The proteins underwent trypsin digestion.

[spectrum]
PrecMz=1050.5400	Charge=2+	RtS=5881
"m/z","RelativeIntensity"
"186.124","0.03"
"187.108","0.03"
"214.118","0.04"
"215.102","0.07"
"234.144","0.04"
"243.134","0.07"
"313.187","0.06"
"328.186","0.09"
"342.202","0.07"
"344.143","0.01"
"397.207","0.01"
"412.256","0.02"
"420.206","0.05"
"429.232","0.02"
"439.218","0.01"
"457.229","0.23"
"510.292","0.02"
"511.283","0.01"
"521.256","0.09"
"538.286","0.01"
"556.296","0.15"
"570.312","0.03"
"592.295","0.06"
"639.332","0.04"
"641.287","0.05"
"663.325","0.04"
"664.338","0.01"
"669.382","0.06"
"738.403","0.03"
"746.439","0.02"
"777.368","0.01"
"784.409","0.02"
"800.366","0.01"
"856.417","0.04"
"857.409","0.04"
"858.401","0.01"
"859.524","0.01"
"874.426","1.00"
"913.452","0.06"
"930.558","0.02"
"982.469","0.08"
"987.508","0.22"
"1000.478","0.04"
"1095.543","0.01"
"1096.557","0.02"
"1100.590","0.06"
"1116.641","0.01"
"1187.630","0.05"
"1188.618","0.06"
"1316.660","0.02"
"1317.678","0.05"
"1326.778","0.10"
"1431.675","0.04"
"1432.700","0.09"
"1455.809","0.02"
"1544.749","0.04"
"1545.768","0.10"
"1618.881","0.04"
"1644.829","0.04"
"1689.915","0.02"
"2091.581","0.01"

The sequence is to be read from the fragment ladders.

The neutral mass calculated from the precursor m/z 1050.5400 and charge 2+ is 2099.065 Da.

From a start of water plus a proton (19.018), the y ions read from the C-terminal end:
y2 234.144: +215.126 = tentatively K + S, order unknown
y(n) 420.206: +186.062 = tentatively W, or A + D, or E + G, order unknown
y(n) 521.256: +101.050 = T
y(n) 592.295: +71.039 = A
y(n) 663.325: +71.030 = A
y(n) 777.368: +114.043 = N
y(n) 874.426: +97.058 = P
y(n) 987.508: +113.082 = L/I
y(n) 1100.590: +113.082 = L/I
y(n) 1187.630: +87.040 = S
y(n) 1316.660: +129.030 = E
y(n) 1431.675: +115.015 = D
Mass difference, last y ion to MH+: 668.40 = a stretch that the mass alone does not identify

Here is the b series, read from the N-terminus and starting from a proton (1.007):
b2 215.102: +214.095 = tentatively D + V, order unknown
b3 328.186: +113.084 = L/I
b4 457.229: +129.043 = E
b5 556.296: +99.067 = V
b6 669.382: +113.086 = L/I
b7 784.409: +115.027 = D
b8 913.452: +129.043 = E
b9 1000.478: +87.026 = S

That gives <gap 214.095>LEVLDESLLPNAAT<gap 186.062><gap 215.126>; these steps do not settle the rest. Leu and Ile weigh the same, so both are written L.

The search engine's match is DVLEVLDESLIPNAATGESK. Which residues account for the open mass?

214.095 Da is DV, whose residues add up to 214.095.
186.062 Da is GE, whose residues add up to 186.064.
215.126 Da is SK, whose residues add up to 215.127.
Total: 2099.063 Da calculated, 2099.065 Da from the precursor.

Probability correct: 0.99
Peaks accounted for: [(187.108, "a_2"), (215.102, "b_2"), (234.144, "y_2"), (243.134, "int LE"), (328.186, "b_3"), (342.202, "int VLE"), (420.206, "y_4"), (429.232, "a_4"), (439.218, "b_4-18"), (457.229, "b_4"), (521.256, "y_5"), (538.286, "b_5-18"), (556.296, "b_5"), (592.295, "y_6"), (663.325, "y_7"), (669.382, "b_6"), (777.368, "y_8"), (784.409, "b_7"), (856.417, "y_9-18"), (857.409, "y_9-17"), (874.426, "y_9"), (913.452, "b_8"), (982.469, "b_9-18"), (987.508, "y_10"), (1000.478, "b_9"), (1095.543, "b_10-18"), (1100.590, "y_11"), (1187.630, "y_12"), (1316.660, "y_13"), (1431.675, "y_14")]
Apparently also in the isolation window: NVVVAYEPIWAIGTGLVATK, charge 2, m/z 1051.09; its peaks: b_2 214.118, b_3 313.187, b_4 412.256, y_8 746.439, y_9 859.524, y_10 930.558, y_11 1116.641, y_13 1326.778, y_14 1455.809, y_15 1618.881, y_16 1689.915